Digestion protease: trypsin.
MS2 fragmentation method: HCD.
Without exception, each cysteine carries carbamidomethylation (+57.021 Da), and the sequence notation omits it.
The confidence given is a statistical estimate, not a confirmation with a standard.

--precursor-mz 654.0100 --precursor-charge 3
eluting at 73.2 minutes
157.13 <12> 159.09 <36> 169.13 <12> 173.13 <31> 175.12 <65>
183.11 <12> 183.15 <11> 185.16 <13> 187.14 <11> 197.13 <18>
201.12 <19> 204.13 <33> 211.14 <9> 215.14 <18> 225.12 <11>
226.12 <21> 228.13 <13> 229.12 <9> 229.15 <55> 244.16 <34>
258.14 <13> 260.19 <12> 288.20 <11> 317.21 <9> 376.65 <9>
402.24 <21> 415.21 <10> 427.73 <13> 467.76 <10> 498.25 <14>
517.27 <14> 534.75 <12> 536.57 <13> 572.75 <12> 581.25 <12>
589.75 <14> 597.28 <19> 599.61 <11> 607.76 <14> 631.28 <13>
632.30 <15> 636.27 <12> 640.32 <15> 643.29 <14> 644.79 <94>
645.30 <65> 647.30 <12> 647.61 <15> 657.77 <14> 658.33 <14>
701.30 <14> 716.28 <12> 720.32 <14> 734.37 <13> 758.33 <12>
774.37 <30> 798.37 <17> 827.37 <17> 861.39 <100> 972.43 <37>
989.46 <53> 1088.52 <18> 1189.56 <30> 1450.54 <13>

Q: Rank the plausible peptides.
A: {"[Acetyl]-TLTGTAALTVQSQEDNLR": "good, 90%"}

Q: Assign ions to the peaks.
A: 175.12 -> y1; 229.15 -> a2; 288.20 -> y2; 402.24 -> y3; 415.21 -> b4; 498.25 -> b5-H2O; 517.27 -> y4; 640.32 -> b7-H2O; 658.33 -> b7; 774.37 -> y6; 861.39 -> y7; 972.43 -> y8-NH3; 989.46 -> y8; 1088.52 -> y9; 1189.56 -> y10